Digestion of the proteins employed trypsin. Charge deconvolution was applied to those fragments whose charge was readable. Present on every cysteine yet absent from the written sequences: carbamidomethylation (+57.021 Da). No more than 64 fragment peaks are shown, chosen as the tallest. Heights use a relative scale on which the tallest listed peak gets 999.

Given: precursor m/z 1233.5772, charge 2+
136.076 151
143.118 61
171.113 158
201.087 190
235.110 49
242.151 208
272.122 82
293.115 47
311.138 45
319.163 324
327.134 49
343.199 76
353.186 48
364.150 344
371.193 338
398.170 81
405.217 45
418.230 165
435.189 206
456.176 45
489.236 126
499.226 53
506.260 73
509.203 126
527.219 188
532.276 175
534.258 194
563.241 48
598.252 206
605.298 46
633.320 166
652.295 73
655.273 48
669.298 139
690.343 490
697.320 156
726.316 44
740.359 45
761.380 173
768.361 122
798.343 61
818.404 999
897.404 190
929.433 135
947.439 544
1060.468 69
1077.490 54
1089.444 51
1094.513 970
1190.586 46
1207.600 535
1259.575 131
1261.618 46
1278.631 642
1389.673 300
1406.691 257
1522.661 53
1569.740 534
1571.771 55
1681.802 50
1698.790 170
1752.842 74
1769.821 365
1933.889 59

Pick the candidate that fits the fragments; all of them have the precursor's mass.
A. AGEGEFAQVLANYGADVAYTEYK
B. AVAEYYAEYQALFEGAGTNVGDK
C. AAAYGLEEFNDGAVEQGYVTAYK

The answer is B. The counts of b and y ions that match are 1 for A, 24 for B and 0 for C.

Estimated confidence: 99%
Peak labels:
136.076  Y immonium
143.118  a2
171.113  b2
201.087  int. AE
235.110  int. YA
242.151  b3
272.122  int. VGD
293.115  int. EY
319.163  y3
327.134  int. YY
343.199  a4
353.186  b4-H2O
364.150  int. AEY
371.193  b4
398.170  int. YYA
418.230  y4
456.176  int. EYY
506.260  a5
532.276  y5
534.258  b5
633.320  y6
690.343  y7
697.320  b6
740.359  a7
761.380  y8
768.361  b7
818.404  y9
897.404  b8
929.433  y10-H2O
947.439  y10
1060.468  b9
1077.490  y11-NH3
1094.513  y11
1190.586  y12-NH3
1207.600  y12
1259.575  b11
1261.618  y13-NH3
1278.631  y13
1389.673  y14-NH3
1406.691  y14
1569.740  y15
1698.790  y16
1769.821  y17